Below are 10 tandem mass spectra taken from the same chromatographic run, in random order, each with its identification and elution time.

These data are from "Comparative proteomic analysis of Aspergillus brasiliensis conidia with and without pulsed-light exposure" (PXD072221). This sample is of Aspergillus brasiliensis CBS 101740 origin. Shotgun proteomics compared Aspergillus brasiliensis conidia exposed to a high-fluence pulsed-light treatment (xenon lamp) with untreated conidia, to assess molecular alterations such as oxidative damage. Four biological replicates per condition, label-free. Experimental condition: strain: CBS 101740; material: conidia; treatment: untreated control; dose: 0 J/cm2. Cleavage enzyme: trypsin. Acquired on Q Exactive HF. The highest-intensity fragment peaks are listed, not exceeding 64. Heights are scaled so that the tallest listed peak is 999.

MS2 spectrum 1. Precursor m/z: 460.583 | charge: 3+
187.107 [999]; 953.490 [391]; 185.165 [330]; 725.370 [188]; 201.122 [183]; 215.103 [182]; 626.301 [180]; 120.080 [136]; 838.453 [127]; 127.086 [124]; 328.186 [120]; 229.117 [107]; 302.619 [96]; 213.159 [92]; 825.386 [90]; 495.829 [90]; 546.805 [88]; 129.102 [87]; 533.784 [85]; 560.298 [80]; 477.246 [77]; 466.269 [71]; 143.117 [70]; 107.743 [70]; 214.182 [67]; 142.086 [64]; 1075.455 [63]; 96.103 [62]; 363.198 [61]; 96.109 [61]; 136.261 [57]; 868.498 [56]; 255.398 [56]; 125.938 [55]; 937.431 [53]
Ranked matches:
1. DVVIDIVC(cam)YRK (99%)
Identified fragments:
a(2): 187.107
y(7): 953.490
internal-VI-28: 185.165
y(5): 725.370
internal-ID-28: 201.122
b(2): 215.103
y(4): 626.301
y(6): 838.453
internal-VID: 328.186
internal-ID: 229.117
internal-VI: 213.159
y(1)-18: 129.102
y(8)^2: 533.784
y(7)^2: 477.246
y(3): 466.269
y(5)^2: 363.198
Eluted at 52.8 min

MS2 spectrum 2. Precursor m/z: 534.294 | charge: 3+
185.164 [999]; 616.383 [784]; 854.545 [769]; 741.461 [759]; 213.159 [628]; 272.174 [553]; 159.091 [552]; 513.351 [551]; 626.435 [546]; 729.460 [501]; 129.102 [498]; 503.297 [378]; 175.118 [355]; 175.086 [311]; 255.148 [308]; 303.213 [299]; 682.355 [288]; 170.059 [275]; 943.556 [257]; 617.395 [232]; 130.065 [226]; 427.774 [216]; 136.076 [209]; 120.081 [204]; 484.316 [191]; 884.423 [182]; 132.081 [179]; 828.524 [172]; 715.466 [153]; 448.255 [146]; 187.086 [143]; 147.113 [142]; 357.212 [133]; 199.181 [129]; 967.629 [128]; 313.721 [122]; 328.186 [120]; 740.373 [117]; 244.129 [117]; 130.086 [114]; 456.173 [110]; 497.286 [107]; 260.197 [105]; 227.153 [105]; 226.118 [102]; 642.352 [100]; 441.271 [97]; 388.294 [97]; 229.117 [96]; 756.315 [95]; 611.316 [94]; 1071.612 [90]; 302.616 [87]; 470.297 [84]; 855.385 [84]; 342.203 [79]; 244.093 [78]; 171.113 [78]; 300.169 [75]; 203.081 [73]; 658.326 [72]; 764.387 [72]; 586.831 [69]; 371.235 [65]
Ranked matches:
1. WIETQDVILAEKR (99%)
Identified fragments:
y(5): 616.383
a(2): 272.174
immonium W: 159.091
y(6): 729.460
y(4): 503.297
y(1): 175.118
y(2): 303.213
y(8): 943.556
y(7): 828.524
internal-DVI: 328.186
y(11)-18^2: 642.352
internal-DVIL: 441.271
b(6)-17: 756.315
y(9): 1071.612
b(7)-17: 855.385
b(2): 300.169
b(5): 658.326
y(10)^2: 586.831
Eluted at 47.9 min

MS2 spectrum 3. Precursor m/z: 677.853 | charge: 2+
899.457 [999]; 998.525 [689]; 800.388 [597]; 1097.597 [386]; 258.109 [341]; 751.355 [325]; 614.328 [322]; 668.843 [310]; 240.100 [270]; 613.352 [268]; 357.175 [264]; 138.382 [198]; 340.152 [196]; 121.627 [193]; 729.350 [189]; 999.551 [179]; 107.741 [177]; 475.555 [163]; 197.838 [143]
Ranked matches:
1. QEVVVADEGGPVR (99%)
Identified fragments:
y(9): 899.457
y(10): 998.525
y(8): 800.388
y(11): 1097.597
b(2): 258.109
y(6): 614.328
precursor-18^2: 668.843
b(2)-18: 240.100
b(3): 357.175
b(3)-17: 340.152
y(7): 729.350
Eluted at 30.0 min

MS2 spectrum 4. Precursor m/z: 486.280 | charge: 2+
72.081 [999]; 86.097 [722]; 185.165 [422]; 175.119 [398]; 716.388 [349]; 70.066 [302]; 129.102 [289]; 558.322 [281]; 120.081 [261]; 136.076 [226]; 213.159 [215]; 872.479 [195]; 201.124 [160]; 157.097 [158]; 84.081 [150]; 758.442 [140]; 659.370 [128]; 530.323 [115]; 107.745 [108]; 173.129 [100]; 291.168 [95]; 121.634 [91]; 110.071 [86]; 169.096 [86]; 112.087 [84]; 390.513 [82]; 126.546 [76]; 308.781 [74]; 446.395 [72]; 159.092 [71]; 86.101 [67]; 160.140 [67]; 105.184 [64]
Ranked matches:
1. VGVGEILER (99%)
Identified fragments:
immonium V: 72.081
immonium L/I: 86.097
y(1): 175.119
y(6): 716.388
a(2): 129.102
y(8): 872.479
b(2): 157.097
y(5): 659.370
y(4): 530.323
immonium R-17: 112.087
Eluted at 44.5 min

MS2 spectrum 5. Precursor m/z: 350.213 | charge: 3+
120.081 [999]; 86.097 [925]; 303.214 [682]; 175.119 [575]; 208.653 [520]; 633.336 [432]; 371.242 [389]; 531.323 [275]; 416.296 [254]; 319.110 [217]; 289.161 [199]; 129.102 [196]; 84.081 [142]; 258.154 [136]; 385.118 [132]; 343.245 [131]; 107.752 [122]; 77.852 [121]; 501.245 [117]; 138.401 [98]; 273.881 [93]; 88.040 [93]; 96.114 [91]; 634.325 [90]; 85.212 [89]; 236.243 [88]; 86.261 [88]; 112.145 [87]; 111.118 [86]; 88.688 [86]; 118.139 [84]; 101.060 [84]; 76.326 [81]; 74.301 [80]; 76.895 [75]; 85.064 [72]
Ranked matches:
1. RTIFDIKR (99%)
Identified fragments:
immonium F: 120.081
immonium L/I: 86.097
y(2): 303.214
y(1): 175.119
y(3)^2: 208.653
b(5): 633.336
b(3): 371.242
y(4): 531.323
y(3): 416.296
immonium K-17: 84.081
b(2): 258.154
a(3): 343.245
immonium D: 88.040
Eluted at 21.8 min

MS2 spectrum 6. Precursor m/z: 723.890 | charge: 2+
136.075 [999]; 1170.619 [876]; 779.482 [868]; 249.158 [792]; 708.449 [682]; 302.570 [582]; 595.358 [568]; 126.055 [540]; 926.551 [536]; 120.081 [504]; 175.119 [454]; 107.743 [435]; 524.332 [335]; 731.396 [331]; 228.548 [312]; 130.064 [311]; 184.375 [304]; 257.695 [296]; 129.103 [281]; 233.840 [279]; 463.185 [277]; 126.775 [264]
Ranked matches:
1. LYDEFALAHVLR (99%)
Identified fragments:
immonium Y: 136.075
y(10): 1170.619
y(7): 779.482
a(2): 249.158
y(6): 708.449
y(5): 595.358
y(8): 926.551
immonium F: 120.081
y(1): 175.119
y(4): 524.332
Eluted at 64.1 min

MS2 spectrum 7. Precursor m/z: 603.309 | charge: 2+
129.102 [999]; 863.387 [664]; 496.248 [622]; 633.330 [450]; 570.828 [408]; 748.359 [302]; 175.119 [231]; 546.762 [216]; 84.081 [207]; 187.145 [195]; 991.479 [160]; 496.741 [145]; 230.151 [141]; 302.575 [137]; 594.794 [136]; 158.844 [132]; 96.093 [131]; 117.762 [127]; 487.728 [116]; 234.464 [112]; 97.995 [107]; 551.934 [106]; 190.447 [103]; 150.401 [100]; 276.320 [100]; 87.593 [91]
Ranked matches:
1. LTKDDGTSNVR (99%)
Identified fragments:
y(8): 863.387
y(9)^2: 496.248
y(6): 633.330
y(7): 748.359
y(1): 175.119
y(10)^2: 546.762
immonium K-17: 84.081
a(2): 187.145
y(9): 991.479
internal-TK: 230.151
precursor-17^2: 594.794
y(9)-17^2: 487.728
Eluted at 3.6 min

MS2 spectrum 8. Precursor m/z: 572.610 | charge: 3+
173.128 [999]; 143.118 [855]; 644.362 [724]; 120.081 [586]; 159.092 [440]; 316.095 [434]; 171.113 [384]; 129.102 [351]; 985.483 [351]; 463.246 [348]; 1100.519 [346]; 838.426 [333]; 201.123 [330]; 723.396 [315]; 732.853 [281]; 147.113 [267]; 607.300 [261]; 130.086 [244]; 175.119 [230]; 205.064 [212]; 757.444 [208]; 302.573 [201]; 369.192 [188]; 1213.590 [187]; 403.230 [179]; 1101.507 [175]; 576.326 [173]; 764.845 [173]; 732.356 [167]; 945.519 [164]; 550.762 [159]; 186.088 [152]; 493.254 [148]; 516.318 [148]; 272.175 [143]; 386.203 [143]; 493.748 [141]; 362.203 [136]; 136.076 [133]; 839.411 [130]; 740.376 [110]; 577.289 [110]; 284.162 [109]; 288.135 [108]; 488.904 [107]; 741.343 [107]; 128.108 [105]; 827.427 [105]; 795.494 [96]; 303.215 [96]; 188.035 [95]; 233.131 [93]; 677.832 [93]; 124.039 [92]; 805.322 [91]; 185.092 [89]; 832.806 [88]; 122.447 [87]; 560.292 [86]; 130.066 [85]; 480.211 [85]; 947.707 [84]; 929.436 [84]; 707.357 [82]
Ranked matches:
1. AVQGM(ox)LDFDFIC(cam)KR (90%)
Identified fragments:
a(2): 143.118
immonium F: 120.081
b(2): 171.113
y(7): 985.483
y(3): 463.246
y(8): 1100.519
y(6): 838.426
y(5): 723.396
y(9)^2: 607.300
y(1): 175.119
y(9): 1213.590
y(4): 576.326
y(12)-17^2: 764.845
y(8)^2: 550.762
y(7)^2: 493.254
y(5)^2: 362.203
y(2): 303.215
b(9)-64: 929.436
Eluted at 58.0 min

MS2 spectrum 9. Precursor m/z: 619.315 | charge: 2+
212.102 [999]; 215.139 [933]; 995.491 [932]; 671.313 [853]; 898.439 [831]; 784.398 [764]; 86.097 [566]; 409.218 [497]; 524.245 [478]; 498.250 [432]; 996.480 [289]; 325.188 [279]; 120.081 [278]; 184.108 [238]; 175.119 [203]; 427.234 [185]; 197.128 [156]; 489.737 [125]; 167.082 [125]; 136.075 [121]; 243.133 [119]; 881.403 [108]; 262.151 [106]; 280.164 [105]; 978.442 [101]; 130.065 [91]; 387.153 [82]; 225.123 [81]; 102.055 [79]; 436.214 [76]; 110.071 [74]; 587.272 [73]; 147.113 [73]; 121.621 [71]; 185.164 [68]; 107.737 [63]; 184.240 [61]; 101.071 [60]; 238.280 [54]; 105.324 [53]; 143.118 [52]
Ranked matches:
1. ELPNLFDFSR (99%)
Identified fragments:
internal-PN: 212.102
a(2): 215.139
y(8): 995.491
y(5): 671.313
y(7): 898.439
y(6): 784.398
immonium L/I: 86.097
y(3): 409.218
y(4): 524.245
y(8)^2: 498.250
internal-LPN: 325.188
immonium F: 120.081
internal-PN-28: 184.108
y(1): 175.119
y(8)-17^2: 489.737
b(2): 243.133
y(2): 262.151
b(2)-18: 225.123
a(1): 102.055
b(4)-18: 436.214
Eluted at 80.8 min

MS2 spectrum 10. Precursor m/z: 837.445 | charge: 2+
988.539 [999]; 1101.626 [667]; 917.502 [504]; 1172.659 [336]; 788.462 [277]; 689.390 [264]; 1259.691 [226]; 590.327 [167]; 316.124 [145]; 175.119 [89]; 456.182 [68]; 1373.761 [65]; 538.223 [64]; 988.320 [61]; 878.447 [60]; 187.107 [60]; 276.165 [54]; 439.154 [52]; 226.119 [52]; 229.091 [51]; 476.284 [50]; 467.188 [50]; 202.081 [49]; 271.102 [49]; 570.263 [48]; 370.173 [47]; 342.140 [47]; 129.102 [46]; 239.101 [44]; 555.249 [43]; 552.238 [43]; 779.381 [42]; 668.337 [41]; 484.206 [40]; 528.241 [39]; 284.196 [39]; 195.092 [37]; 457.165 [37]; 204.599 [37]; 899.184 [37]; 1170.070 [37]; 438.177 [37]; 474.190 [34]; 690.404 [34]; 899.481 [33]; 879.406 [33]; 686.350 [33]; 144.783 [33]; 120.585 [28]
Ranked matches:
1. VSGGNSALAEVVNSLTR (99%)
Identified fragments:
y(9): 988.539
y(10): 1101.626
y(8): 917.502
y(11): 1172.659
y(7): 788.462
y(6): 689.390
y(12): 1259.691
y(5): 590.327
internal-SGGN: 316.124
y(1): 175.119
b(2): 187.107
y(2): 276.165
b(3)-18: 226.119
internal-GGN: 229.091
y(4): 476.284
internal-NS: 202.081
b(7)-18: 555.249
b(8)-18: 668.337
b(8): 686.350
Eluted at 78.6 min